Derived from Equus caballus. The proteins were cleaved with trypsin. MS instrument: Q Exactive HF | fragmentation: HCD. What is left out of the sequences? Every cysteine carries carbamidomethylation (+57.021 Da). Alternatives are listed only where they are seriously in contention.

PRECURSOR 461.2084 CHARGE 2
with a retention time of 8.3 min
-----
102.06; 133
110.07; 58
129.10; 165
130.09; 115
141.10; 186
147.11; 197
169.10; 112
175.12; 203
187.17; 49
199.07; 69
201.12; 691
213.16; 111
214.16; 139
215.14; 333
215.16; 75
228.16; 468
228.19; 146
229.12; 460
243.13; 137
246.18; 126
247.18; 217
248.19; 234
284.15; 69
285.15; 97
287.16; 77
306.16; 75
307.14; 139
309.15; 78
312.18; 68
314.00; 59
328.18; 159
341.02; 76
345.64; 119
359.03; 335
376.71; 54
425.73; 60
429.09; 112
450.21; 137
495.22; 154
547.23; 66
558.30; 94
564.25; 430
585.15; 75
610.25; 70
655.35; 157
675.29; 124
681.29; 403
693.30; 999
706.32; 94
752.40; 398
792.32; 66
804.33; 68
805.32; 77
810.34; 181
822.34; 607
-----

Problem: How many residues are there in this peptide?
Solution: Peptide length = 8 residues.

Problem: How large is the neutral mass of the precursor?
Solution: 920.402 Da, calculated as (m/z − 1.00728) × 2.

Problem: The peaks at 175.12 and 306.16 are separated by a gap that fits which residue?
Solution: Gap 131.04: methionine (M), residue mass 131.04.

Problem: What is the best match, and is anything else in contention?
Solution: VEENGSMR (confidence 99%)

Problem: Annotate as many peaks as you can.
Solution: 102.06: E immonium | 175.12: y1 | 201.12: a2 | 229.12: b2 | 306.16: y2 | 450.21: y4 | 547.23: y5-NH3 | 564.25: y5 | 675.29: y6-H2O | 693.30: y6 | 804.33: y7-H2O | 805.32: y7-NH3 | 822.34: y7

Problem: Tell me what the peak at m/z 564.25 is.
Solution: m/z: 564.25 | Ion: y5 | Description: the last 5 residues (NGSMR), charge 1+

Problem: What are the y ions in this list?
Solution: y1, y2, y4, y5, y6 and y7.

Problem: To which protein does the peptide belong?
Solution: Lipocalin/cytosolic fatty-acid binding domain-containing protein (A0A3Q2I444), residues 57 to 64.

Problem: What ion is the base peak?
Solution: m/z 693.30 is identified as y6, representing the last 6 residues (ENGSMR), charge 1+.